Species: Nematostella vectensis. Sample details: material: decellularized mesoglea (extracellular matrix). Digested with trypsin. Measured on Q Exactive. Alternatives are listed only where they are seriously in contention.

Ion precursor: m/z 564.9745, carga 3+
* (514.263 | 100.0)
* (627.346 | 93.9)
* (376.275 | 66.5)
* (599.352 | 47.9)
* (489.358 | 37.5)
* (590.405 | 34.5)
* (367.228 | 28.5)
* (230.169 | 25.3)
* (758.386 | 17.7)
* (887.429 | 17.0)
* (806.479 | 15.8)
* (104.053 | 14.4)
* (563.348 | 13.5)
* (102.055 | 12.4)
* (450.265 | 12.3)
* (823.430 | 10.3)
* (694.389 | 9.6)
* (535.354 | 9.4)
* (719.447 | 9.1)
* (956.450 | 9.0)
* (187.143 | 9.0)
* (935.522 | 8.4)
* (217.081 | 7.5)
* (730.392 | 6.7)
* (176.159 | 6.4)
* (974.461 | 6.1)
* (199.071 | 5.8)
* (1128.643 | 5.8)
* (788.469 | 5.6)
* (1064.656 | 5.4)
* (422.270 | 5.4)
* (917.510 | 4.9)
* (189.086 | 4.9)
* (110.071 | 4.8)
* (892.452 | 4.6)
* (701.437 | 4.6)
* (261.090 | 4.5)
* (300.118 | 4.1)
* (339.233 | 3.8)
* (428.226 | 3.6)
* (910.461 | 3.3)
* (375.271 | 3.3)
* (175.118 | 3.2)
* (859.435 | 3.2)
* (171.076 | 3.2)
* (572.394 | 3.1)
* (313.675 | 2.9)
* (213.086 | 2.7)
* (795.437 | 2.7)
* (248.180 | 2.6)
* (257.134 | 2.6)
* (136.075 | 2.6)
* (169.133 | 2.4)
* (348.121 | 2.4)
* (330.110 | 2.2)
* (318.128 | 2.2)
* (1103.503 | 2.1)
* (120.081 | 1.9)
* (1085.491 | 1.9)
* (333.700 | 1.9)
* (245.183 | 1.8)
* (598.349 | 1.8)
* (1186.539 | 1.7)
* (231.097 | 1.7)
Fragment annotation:
376.275	y1+
489.358	y2+
245.183	y2++
590.405	y3+
719.447	y4+
806.479	y5+
935.522	y6+
367.228	b1+
514.263	b2+
627.346	b3+
758.386	b4+
887.429	b5+
974.461	b6+
1103.503	b7+
572.394	y3-H2O+
701.437	y4-H2O+
788.469	y5-H2O+
917.510	y6-H2O+
450.265	b2-CH4SO+
563.348	b3-CH4SO+
694.389	b4-CH4SO+
823.430	b5-CH4SO+
910.461	b6-CH4SO+
956.450	b6-H2O+
1085.491	b7-H2O+
1186.539	b8-H2O+
339.233	a1+
599.352	a3+
730.392	a4+
859.435	a5+
189.086	int(ES-CO)
199.071	int(ES-H2O)
213.086	int(ET-H2O)
217.081	int(ES)
231.097	int(ET)
261.090	int(ME)
300.118	int(SET-H2O)
318.128	int(SET)
330.110	int(MES-H2O)
348.121	int(MES)
102.055	imm. E
104.053	imm. M
110.071	imm. H
230.169	tag ion
Possible peptides:
* (tmt)-HM(ox)LMESETLK(tmt)	99%
Modifications: a TMT 6/10/11-plex tag on the N-terminus, oxidation on M2 and a TMT 6/10/11-plex tag on K10
Formula: C67[13C]8H127N15[15N]2O22S2
Error: +1.5 ppm
Matched intensity: 89%
Bond coverage: 9 of 9
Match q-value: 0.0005
Neutral mass: 1691.902 Da
Order taken from the database: none